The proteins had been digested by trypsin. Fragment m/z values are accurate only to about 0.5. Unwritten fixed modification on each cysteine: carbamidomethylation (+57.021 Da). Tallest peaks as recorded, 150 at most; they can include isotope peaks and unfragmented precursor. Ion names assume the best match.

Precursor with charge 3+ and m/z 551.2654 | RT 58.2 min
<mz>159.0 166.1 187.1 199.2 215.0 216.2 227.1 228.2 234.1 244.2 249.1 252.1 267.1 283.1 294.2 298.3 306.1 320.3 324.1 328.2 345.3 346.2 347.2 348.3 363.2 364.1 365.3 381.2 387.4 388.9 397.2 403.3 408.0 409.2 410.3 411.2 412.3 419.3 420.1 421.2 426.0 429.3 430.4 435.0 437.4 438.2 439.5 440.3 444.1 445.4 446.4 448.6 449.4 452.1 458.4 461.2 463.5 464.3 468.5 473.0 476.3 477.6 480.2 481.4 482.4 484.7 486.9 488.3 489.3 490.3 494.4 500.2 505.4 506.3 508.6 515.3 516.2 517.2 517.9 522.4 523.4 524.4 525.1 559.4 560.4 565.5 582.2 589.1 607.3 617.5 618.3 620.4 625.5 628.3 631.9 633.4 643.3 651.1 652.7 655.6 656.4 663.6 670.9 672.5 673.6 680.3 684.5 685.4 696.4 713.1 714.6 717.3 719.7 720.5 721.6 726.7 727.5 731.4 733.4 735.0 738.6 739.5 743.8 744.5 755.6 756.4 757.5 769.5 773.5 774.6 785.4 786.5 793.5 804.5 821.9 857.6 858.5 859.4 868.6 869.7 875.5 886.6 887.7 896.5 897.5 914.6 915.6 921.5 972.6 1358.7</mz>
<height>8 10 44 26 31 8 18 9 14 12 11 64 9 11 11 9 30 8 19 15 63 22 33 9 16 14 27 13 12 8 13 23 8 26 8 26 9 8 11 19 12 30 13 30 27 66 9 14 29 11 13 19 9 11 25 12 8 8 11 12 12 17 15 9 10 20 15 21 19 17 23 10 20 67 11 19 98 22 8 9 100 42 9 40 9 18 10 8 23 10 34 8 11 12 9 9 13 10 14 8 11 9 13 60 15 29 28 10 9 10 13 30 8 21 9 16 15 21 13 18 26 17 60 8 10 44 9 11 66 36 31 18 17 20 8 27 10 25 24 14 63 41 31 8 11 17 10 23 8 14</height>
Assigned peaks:
166.1  y1
294.2  y2
365.3  y3
494.4  y4
565.5  y5
680.3  y6
793.5  y7
921.5  y8
461.2  y8^2
625.5  y11^2
733.4  y13^2
187.1  b2
403.3  b4
618.3  b6
731.4  b7
859.4  b8
972.6  b9
486.9  b9^2
1358.7  b13
743.8  b14^2
347.2  y3-18
159.0  a2
Assignment: DADTNTLQLDAEAKF (high)
Mods: none
Elemental formula: C70H110N18O28
Mass error: +0.4 ppm
Intensity explained: 16%
Precursor neutral mass: 1650.774 Da
Order taken from the database: D1-A2, D3-T4, N5-T6